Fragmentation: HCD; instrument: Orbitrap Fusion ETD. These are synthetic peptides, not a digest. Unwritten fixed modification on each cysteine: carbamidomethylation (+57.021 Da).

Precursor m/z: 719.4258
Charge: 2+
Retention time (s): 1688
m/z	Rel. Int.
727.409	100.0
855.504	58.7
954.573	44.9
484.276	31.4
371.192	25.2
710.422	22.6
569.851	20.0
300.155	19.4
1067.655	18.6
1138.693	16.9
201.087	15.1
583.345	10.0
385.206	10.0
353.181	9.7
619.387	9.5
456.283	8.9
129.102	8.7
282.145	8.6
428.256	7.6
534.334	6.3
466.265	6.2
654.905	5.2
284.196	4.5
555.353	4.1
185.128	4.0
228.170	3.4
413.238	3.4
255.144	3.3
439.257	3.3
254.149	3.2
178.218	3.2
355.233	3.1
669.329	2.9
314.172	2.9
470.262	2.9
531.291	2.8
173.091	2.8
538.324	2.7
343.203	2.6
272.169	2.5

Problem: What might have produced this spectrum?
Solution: EAVALVKPVTSAPR
Confidence: 99%

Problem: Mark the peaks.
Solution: a2 (173.091), internal AL (185.128), b2 (201.087), internal VK (228.170), y2-17 (255.144), y2 (272.169), b3-18 (282.145), internal VAL (284.196), b3 (300.155), a4 (343.203), b4-18 (353.181), internal AVAL (355.233), b4 (371.192), internal PVTS (385.206), y8^2+ (428.256), a5 (456.283), b5-18 (466.265), b5 (484.276), y5 (531.291), y10^2+ (534.334), a6 (555.353), y11^2+ (569.851), b6 (583.345), y12^2+ (619.387), y13^2+ (654.905), precursor-18^2+ (710.422), y7 (727.409), y8 (855.504), y9 (954.573), y10 (1067.655), y11 (1138.693)

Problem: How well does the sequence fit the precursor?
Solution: Calculation gives m/z 719.4248, hence an error of +1.3 ppm.

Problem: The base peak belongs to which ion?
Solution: Peak at m/z 727.409, assigned y7: the last 7 residues (PVTSAPR), charge 1+.

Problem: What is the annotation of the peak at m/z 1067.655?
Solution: At m/z 1067.655: y10, corresponding to the last 10 residues (LVKPVTSAPR), charge 1+.